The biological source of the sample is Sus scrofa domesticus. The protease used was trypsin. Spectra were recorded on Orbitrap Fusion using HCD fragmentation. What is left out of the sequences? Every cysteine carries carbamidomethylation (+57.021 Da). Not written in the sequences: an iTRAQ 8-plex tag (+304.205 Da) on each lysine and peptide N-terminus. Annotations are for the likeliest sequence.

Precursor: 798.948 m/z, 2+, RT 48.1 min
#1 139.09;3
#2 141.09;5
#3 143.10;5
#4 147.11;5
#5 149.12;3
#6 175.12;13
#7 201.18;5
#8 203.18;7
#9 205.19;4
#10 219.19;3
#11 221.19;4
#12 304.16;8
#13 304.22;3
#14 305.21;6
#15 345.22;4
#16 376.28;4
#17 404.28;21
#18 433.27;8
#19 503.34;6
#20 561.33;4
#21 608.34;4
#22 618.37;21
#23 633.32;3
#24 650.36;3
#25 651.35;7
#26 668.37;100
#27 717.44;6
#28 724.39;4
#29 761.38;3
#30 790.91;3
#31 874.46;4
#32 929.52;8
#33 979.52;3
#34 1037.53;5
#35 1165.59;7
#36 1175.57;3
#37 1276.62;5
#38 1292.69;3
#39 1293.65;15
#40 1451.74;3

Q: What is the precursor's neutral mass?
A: The neutral mass is 1595.881 Da, from (m/z − 1.00728) × 2.

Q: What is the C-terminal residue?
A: Arginine, symbol R.

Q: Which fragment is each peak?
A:
175.12: y(1)
345.22: y(3)
376.28: a(1)
404.28: b(1)
503.34: b(2)
618.37: b(3)
650.36: y(6)-H2O
651.35: y(6)-NH3
668.37: y(6)
717.44: b(4)
929.52: b(6)
979.52: y(9)

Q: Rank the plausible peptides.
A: VVDVPDPPEAVR [near certain, 99%]
Probably co-isolated: QQYLQSIEER [z=2] - y(2) 304.16, b(2) 561.33, y(5) 633.32, b(3) 724.39, y(6) 761.38, y(7) 874.46, y(8) 1037.53, y(9) 1165.59